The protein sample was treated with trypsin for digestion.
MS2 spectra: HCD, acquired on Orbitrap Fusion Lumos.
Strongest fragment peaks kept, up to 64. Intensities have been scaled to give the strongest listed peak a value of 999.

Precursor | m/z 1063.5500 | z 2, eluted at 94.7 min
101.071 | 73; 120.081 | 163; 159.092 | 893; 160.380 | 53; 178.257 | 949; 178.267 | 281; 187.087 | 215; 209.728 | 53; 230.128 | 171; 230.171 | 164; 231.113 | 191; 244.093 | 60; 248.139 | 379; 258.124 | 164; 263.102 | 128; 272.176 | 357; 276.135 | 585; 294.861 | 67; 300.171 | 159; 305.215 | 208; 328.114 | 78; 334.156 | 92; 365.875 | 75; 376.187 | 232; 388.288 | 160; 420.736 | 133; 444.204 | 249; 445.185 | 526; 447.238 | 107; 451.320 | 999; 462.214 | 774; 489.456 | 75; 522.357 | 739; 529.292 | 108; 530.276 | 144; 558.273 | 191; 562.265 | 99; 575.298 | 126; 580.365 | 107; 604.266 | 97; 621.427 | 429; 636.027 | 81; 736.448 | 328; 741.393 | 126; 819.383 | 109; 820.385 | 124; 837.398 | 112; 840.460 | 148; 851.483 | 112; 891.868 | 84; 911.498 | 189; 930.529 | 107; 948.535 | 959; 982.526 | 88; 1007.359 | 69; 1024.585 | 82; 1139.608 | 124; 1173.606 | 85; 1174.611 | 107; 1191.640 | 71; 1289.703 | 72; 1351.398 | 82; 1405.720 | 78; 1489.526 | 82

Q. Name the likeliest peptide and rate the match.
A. QFWIFDVQNPDDVAK(+304.21)
Posterior probability: 99%
Lower-ranked matches: none

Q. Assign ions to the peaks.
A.
ion	m/z
y(1)	451.32
y(6)	948.54
W immonium	159.09
b(3)	462.21
y(2)	522.36
b(2)	276.14
b(3)-NH3	445.19
y(3)	621.43
a(2)	248.14
internal-WI-CO	272.18
y(4)	736.45
b(3)-H2O	444.20
internal-IFD	376.19
intact tag	305.22
b(4)-NH3	558.27
b(2)-H2O	258.12
F immonium	120.08
internal-WI	300.17
internal-FD	263.10
b(4)	575.30
y(5)	851.48
b(6)	837.40
b(6)-H2O	819.38
y(8)-NH3 13C	1174.61
internal-FWI	447.24
y(6)-H2O	930.53
internal-WIFD	562.27
internal-FW	334.16
y(8)-NH3	1173.61
internal-PDD	328.11
a(1)	101.07
y(9)	1289.70

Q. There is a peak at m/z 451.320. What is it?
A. The signal at m/z 451.320 is annotated y(1): the last residue (K), charge 1+.